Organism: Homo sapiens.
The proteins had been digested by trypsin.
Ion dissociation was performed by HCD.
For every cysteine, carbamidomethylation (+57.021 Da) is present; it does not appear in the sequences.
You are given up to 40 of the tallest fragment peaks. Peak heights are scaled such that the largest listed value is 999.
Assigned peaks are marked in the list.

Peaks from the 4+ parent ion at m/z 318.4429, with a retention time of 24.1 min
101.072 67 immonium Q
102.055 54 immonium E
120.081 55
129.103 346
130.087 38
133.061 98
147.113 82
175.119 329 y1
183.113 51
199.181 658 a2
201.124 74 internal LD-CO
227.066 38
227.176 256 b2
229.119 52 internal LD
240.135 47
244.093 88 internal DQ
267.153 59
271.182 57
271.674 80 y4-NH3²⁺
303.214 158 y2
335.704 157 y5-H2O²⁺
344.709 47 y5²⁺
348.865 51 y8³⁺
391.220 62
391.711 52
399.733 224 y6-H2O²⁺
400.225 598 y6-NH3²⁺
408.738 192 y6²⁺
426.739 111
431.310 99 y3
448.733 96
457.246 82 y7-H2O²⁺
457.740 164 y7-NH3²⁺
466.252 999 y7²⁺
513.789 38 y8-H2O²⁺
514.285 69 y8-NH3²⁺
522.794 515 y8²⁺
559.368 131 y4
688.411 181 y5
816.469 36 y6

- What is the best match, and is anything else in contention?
  LLLDQEQKKR
Confidence: 0.99

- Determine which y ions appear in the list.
  y1, y2, y3, y4, y5, y6, y7 and y8.

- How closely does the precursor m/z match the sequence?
  The mass error is +1.6 ppm, as the calculated m/z is 318.4424.